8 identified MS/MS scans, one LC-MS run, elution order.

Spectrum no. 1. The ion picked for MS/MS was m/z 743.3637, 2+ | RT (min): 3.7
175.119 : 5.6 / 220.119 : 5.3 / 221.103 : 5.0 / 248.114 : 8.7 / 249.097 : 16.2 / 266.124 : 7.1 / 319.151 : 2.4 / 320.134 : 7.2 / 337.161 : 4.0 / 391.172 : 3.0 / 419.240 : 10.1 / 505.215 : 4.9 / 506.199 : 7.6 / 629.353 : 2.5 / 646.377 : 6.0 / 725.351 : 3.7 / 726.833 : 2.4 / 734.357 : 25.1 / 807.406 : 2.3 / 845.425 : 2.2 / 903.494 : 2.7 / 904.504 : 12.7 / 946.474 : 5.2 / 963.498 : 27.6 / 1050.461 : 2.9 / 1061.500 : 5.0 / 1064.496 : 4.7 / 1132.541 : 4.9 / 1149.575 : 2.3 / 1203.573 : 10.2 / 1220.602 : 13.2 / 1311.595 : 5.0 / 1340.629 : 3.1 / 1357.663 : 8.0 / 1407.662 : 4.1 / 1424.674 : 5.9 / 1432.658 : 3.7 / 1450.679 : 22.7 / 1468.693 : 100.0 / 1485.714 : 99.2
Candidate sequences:
#1 QHAADTSEARPFR | 0.99
Theoretical neutral mass: 1484.7120 Da
Peak identities: y1 175.119; b2-H2O 248.114; b2-NH3 249.097; b2 266.124; b3-H2O 319.151; b3-NH3 320.134; b3 337.161; b4-NH3 391.172; y3 419.240; b5-H2O 505.215; b5-NH3 506.199; y5-NH3 629.353; y5 646.377; parent-H2O^2 734.357; y7-NH3 845.425; y8-NH3 946.474; y8 963.498; b10-NH3 1050.461; y9-NH3 1061.500; y10-NH3 1132.541; y10 1149.575; y11-NH3 1203.573; y11 1220.602; b12 1311.595; y12-NH3 1340.629; y12 1357.663; parent 1485.714

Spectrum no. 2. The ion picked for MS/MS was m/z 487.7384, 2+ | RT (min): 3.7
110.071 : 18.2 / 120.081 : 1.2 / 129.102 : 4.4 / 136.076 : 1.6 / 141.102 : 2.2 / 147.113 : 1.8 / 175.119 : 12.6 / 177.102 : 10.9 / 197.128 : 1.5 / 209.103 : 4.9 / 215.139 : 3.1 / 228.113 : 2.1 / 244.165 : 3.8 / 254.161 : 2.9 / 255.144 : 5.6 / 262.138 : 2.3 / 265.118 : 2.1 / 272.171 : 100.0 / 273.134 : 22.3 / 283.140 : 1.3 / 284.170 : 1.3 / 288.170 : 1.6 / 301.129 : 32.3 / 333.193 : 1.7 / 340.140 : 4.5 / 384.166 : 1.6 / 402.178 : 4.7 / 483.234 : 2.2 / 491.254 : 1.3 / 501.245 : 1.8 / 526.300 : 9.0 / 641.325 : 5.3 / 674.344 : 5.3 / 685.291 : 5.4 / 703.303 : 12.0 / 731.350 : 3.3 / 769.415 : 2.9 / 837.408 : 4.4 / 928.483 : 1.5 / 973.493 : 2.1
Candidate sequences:
#1 HYTVSDPR | 0.99
Theoretical neutral mass: 973.4617 Da
Peak identities: imm(H) 110.071; imm(Y) 136.076; y1 175.119; y2-H2O 254.161; y2-NH3 255.144; int(YT) 265.118; y2 272.171; a2 273.134; b2 301.129; b3-H2O 384.166; b3 402.178; b4-H2O 483.234; b4 501.245; y6 674.344; b6-H2O 685.291; b6 703.303; y7 837.408

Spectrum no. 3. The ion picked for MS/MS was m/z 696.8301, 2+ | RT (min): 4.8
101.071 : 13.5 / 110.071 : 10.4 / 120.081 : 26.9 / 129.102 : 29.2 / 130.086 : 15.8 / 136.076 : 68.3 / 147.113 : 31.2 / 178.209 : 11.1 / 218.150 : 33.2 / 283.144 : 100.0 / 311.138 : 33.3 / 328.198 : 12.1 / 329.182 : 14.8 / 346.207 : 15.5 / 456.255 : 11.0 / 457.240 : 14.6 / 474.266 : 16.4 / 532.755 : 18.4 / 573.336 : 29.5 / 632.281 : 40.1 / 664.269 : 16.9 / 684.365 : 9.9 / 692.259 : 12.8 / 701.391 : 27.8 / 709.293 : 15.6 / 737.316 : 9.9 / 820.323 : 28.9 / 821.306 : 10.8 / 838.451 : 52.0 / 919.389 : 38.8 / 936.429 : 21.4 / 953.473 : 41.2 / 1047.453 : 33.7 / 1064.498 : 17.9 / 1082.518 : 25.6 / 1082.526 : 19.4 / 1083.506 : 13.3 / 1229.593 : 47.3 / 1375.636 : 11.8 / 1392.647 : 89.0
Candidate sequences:
#1 YFEDHQVQQAK | 0.99
Theoretical neutral mass: 1391.6470 Da
Peak identities: imm(Q) 101.071; imm(H) 110.071; imm(F) 120.081; y1-H2O 129.102; y1-NH3 130.086; imm(Y) 136.076; y1 147.113; y2 218.150; a2 283.144; b2 311.138; y3-H2O 328.198; y3-NH3 329.182; y3 346.207; y4-H2O 456.255; y4-NH3 457.240; y4 474.266; y9-H2O^2 532.755; y5 573.336; a5 664.269; y6-NH3 684.365; b5 692.259; y6 701.391; b6 820.323; y7 838.451; b7 919.389; y8 953.473; b8 1047.453; y9-H2O 1064.498; y9 1082.526; y10 1229.593; parent 1392.647

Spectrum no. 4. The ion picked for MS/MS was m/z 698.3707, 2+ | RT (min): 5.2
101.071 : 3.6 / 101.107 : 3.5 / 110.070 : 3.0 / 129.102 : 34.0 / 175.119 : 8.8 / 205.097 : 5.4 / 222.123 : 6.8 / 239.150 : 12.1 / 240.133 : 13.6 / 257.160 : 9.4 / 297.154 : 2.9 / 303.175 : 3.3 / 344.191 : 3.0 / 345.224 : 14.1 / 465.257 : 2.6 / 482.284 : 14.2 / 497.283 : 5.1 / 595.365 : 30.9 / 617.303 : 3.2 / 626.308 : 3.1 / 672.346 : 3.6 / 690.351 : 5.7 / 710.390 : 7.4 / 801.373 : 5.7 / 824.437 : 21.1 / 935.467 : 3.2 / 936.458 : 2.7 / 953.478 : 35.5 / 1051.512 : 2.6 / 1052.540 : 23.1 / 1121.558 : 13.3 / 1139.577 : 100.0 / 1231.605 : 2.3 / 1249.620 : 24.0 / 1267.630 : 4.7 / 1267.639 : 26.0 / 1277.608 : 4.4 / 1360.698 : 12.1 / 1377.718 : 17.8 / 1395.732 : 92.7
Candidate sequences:
#1 KQSPHENSSLIR | 0.90
Theoretical neutral mass: 1394.7266 Da
Peak identities: imm(Q) 101.071; a1 101.107; imm(H) 110.070; y1 175.119; b2-H2O 239.150; b2-NH3 240.133; b2 257.160; b3 344.191; y9 1052.540; y10-H2O 1121.558; y10 1139.577; y11-H2O 1249.620; y11 1267.639; parent 1395.732

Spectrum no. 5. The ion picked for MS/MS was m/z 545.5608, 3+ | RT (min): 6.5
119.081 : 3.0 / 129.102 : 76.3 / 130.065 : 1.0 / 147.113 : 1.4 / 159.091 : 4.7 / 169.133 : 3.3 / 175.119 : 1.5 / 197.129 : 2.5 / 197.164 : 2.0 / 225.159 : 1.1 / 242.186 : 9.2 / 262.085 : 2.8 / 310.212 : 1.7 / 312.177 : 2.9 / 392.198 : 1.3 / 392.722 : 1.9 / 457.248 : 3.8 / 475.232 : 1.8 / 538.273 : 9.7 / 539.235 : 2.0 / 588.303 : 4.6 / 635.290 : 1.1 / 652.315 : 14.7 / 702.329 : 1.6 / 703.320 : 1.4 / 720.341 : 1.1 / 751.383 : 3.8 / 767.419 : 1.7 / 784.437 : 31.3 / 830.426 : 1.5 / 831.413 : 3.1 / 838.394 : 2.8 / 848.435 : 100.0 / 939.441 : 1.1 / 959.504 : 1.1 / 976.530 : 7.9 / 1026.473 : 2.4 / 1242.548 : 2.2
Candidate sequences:
#1 TC[+57.0215]MSESTWNPEHR | 0.90
Theoretical neutral mass: 1633.6613 Da
Peak identities: imm(W) 159.091; y1 175.119; b2 262.085; y2 312.177; y4 538.273; y5-NH3 635.290; y5 652.315; y6 838.394; y7 939.441; y8 1026.473; y10 1242.548

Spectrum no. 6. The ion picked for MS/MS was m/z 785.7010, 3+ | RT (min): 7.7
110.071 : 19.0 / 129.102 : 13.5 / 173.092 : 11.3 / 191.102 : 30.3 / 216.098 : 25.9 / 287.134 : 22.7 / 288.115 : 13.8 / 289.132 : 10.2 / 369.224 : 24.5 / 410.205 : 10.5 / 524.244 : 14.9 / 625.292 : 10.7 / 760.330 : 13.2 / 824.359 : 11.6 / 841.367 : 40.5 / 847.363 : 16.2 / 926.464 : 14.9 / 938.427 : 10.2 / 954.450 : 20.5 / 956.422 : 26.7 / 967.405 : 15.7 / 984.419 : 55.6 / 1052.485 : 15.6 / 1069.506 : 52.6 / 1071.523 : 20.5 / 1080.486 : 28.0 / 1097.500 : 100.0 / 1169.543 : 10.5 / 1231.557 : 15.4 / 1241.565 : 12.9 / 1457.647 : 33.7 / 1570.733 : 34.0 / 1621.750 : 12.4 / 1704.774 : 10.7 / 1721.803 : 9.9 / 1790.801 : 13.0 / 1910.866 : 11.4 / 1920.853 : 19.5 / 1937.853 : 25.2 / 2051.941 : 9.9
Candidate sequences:
#1 C[+57.0215]KENLDSHLPPSQNTSELNTA | 0.90
Theoretical neutral mass: 2354.0809 Da
Peak identities: imm(H) 110.071; y2-H2O 173.092; y2 191.102; int(SQ) 216.098; y3-H2O 287.134; y3-NH3 288.115; b2 289.132; int(PPSQ) 410.205; int(PPSQN) 524.244; int(PPSQNT) 625.292; b6 760.330; b7 847.363; a8 956.422; b8-NH3 967.405; b8 984.419; a9 1069.506; b9-NH3 1080.486; b9 1097.500; y12-NH3 1241.565; b15-NH3 1704.774; b15 1721.803; b16-H2O 1790.801; b17-NH3 1920.853; b17 1937.853

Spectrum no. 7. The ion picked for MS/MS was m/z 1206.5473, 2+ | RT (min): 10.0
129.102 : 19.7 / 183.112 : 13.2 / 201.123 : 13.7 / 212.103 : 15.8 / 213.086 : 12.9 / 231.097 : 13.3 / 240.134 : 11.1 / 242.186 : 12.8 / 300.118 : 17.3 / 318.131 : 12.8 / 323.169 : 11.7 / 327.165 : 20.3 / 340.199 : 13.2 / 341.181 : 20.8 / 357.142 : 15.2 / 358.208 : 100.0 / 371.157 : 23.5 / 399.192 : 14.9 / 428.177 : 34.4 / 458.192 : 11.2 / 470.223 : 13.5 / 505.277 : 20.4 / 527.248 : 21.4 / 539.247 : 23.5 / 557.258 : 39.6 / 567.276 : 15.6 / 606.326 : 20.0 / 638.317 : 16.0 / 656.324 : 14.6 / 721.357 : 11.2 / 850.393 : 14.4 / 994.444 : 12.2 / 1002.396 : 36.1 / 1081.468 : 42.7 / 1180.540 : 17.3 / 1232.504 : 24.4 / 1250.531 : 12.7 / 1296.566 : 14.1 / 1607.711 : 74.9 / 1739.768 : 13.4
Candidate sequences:
#1 VTESASVMPSQDVSGSEDTFPNK | 0.90
Theoretical neutral mass: 2411.0798 Da
Peak identities: y1-H2O 129.102; b2-H2O 183.112; b2 201.123; int(PN) 212.103; int(TE-H2O) 213.086; int(TE) 231.097; int(TES-H2O) 300.118; int(TES) 318.131; y3-H2O 340.199; y3-NH3 341.181; y3 358.208; b4-H2O 399.192; int(PSQD) 428.177; b5-H2O 470.223; y4 505.277; int(PSQDV) 527.248; b6-H2O 557.258; y5 606.326; b7-H2O 656.324; y6 721.357; y7 850.393; y9 994.444; y10 1081.468; y11 1180.540; y15 1607.711

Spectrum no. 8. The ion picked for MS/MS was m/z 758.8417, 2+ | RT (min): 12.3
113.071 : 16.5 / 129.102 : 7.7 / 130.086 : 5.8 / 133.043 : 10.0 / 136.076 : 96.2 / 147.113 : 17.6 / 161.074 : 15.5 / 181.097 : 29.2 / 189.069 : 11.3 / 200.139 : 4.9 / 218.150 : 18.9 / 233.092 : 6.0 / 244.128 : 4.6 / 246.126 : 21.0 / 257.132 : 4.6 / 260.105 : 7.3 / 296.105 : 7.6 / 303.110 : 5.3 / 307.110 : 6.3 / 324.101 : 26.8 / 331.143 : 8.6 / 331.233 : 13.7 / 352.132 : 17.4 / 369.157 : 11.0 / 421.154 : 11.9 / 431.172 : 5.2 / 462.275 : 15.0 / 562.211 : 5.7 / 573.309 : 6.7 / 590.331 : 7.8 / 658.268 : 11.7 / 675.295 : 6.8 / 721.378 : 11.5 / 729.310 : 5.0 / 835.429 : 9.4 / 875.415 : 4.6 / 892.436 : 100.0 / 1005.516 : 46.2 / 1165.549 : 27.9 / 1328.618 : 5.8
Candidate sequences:
#1 GMYC[+57.0215]IGNMQMLAK | 0.99
Theoretical neutral mass: 1515.6706 Da
Peak identities: y1-H2O 129.102; y1-NH3 130.086; imm(C(cam)) 133.043; imm(Y) 136.076; y1 147.113; a2 161.074; b2 189.069; y2-H2O 200.139; y2 218.150; int(MQ) 260.105; int(YC[+57.0215]-CO) 296.105; int(GNM) 303.110; int(YC[+57.0215]) 324.101; int(C[+57.0215]IG) 331.143; y3 331.233; b3 352.132; int(GNMQ) 431.172; y4 462.275; y5-NH3 573.309; y5 590.331; y6 721.378; y8-NH3 875.415; y8 892.436; y9 1005.516; y10 1165.549; y11 1328.618

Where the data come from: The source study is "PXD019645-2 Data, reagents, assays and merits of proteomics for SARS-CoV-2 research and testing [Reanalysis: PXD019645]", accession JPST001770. Digested with trypsin. What were the spectra measured on? Orbitrap Fusion Lumos.